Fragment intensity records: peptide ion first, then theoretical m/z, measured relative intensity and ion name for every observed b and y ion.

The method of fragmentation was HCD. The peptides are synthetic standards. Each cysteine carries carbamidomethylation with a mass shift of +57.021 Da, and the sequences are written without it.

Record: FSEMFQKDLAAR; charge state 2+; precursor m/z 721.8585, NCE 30
<peaks>
948.526;100 [y8]
801.458;79 [y7]
648.324;70 [y11(2+)]
673.399;62 [y6]
364.150;47 [b3]
540.287;46 [y9(2+)]
430.277;46 [y4]
545.304;43 [y5]
1079.567;41 [y9]
604.808;37 [y10(2+)]
474.767;20 [y8(2+)]
235.108;19 [b2]
175.119;18 [y1]
1208.609;18 [y10]
495.191;17 [b4]
1013.440;13 [b8]
317.193;12 [y3]
1295.641;6 [y11]
246.156;6 [y2]
642.259;3 [b5]
770.318;3 [b6]
1126.524;3 [b9]
1197.561;2 [b10]
401.233;2 [y7(2+)]
</peaks>

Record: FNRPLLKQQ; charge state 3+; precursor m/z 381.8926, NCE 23
<peaks>
498.801;100 [y8(2+)]
499.301;67 [b8(2+)]
441.780;20 [y7(2+)]
403.230;17 [y3]
516.314;17 [y4]
147.076;9 [y1]
418.220;8 [b3]
628.357;7 [b5]
275.135;7 [y2]
726.451;4 [y6]
741.441;3 [b6]
209.614;3 [b3(2+)]
363.729;3 [y6(2+)]
262.119;2 [b2]
314.682;2 [b5(2+)]
629.398;2 [y5]
869.536;2 [b7]
258.661;2 [y4(2+)]
435.271;1 [b7(2+)]
371.224;1 [b6(2+)]
515.273;1 [b4]
258.140;1 [b4(2+)]
202.119;1 [y3(2+)]
</peaks>

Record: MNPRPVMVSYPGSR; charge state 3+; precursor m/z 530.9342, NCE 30
<peaks>
673.356;100 [y12(2+)]
416.225;71 [y4]
666.321;49 [y6]
730.377;28 [y13(2+)]
826.406;26 [b7]
208.616;21 [y4(2+)]
246.091;18 [b2]
579.289;15 [y5]
695.366;15 [b6]
765.389;12 [y7]
1012.507;8 [b9]
319.172;7 [y3]
995.498;7 [y9]
1092.551;6 [y10]
175.119;6 [y1]
925.475;6 [b8]
896.429;3 [y8]
499.245;3 [b4]
290.148;3 [y5(2+)]
348.187;3 [b6(2+)]
624.830;3 [y11(2+)]
413.707;2 [b7(2+)]
1175.570;2 [b10]
498.253;2 [y9(2+)]
463.241;1 [b8(2+)]
506.757;1 [b9(2+)]
</peaks>

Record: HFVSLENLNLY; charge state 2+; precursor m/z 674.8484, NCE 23
<peaks>
584.311;100 [b10(2+)]
584.319;100 [b5]
1054.532;58 [b9]
527.769;40 [b9(2+)]
470.748;30 [b8(2+)]
940.489;24 [b8]
827.405;24 [b7]
295.165;22 [y2]
713.362;16 [b6]
182.081;9 [y1]
1167.616;9 [b10]
414.206;7 [b7(2+)]
409.208;6 [y3]
384.203;4 [b3]
285.135;2 [b2]
636.335;1 [y5]
357.184;1 [b6(2+)]
522.292;1 [y4]
765.378;1 [y6]
965.494;1 [y8]
878.462;1 [y7]
</peaks>

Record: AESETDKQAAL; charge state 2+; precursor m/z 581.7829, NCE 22
<peaks>
516.236;100 [b10(2+)]
960.427;63 [b9]
962.479;59 [y9]
480.717;54 [b9(2+)]
1031.464;45 [b10]
201.087;40 [b2]
203.139;40 [y2]
132.102;27 [y1]
746.404;26 [y7]
481.743;20 [y9(2+)]
889.390;14 [b8]
875.447;12 [y8]
645.357;11 [y6]
288.119;9 [b3]
445.199;9 [b8(2+)]
417.162;8 [b4]
633.236;8 [b6]
274.176;6 [y3]
761.331;5 [b7]
530.330;4 [y5]
518.209;4 [b5]
546.264;4 [y10(2+)]
402.235;1 [y4]
</peaks>

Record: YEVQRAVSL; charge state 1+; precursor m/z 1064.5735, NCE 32
<peaks>
772.468;100 [y7]
676.341;68 [b5]
293.113;47 [b2]
933.479;23 [b8]
846.447;22 [b7]
392.182;21 [b3]
747.378;17 [b6]
545.341;14 [y5]
520.240;11 [b4]
673.399;10 [y6]
901.510;4 [y8]
219.134;3 [y2]
</peaks>

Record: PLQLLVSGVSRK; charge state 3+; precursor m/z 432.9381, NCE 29
<peaks>
633.368;100 [y6]
452.287;70 [b4]
565.371;48 [b5]
317.188;46 [y6(2+)]
546.336;40 [y5]
339.203;39 [b3]
732.436;21 [y7]
390.246;20 [y3]
543.835;20 [y10(2+)]
600.377;17 [y11(2+)]
273.672;12 [y5(2+)]
366.722;12 [y7(2+)]
211.144;11 [b2]
489.314;10 [y4]
664.439;8 [b6]
479.806;8 [y9(2+)]
845.520;5 [y8]
245.161;4 [y4(2+)]
423.264;4 [y8(2+)]
958.604;3 [y9]
147.113;2 [y1]
808.493;1 [b8]
303.214;1 [y2]
195.627;1 [y3(2+)]
575.851;1 [b11(2+)]
</peaks>

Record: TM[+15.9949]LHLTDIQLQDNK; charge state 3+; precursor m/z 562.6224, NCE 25
<peaks>
617.325;100 [y5]
828.392;69 [b7]
941.476;45 [b8]
504.241;43 [y4]
745.384;40 [y6]
535.271;39 [b9(2+)]
414.700;34 [b7(2+)]
471.242;21 [b8(2+)]
1069.535;21 [b9]
376.183;16 [y3]
261.156;15 [y2]
713.356;13 [b12(2+)]
713.365;13 [b6]
309.166;12 [y5(2+)]
373.196;11 [y6(2+)]
429.738;7 [y7(2+)]
357.186;6 [b6(2+)]
719.388;6 [y12(2+)]
591.813;6 [b10(2+)]
973.495;6 [y8]
499.233;5 [b4]
612.317;5 [b5]
858.468;3 [y7]
249.090;2 [b2]
252.624;2 [y4(2+)]
306.662;2 [b5(2+)]
147.113;1 [y1]
</peaks>

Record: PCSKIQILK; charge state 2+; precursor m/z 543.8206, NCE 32
<peaks>
258.091;100 [b2]
829.551;97 [y7]
147.113;95 [y1]
495.294;92 [y8(2+)]
260.197;72 [y2]
989.581;65 [y8]
414.226;58 [b7(2+)]
827.444;46 [b7]
714.360;32 [b6]
473.218;30 [b4]
614.424;27 [y5]
501.340;23 [y4]
586.302;23 [b5]
345.123;20 [b3]
373.281;19 [y3]
742.519;18 [y6]
940.528;18 [b8]
470.768;14 [b8(2+)]
357.684;10 [b6(2+)]
293.655;2 [b5(2+)]
415.279;1 [y7(2+)]
371.763;1 [y6(2+)]
</peaks>

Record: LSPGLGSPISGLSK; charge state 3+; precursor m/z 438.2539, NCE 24
<peaks>
600.335;100 [y13(2+)]
201.123;81 [b2]
491.282;67 [y5]
147.113;44 [y1]
404.250;21 [y4]
556.819;17 [y12(2+)]
604.366;15 [y6]
234.145;12 [y2]
246.145;10 [y5(2+)]
845.473;5 [y9]
</peaks>

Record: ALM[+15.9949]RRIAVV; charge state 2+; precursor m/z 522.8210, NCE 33
<peaks>
217.155;100 [y2]
118.086;90 [y1]
185.128;73 [b2]
464.281;55 [b8(2+)]
322.687;51 [b5(2+)]
557.377;46 [y5]
414.747;45 [b7(2+)]
357.243;43 [y6(2+)]
860.513;26 [y7]
430.760;19 [y7(2+)]
379.229;17 [b6(2+)]
</peaks>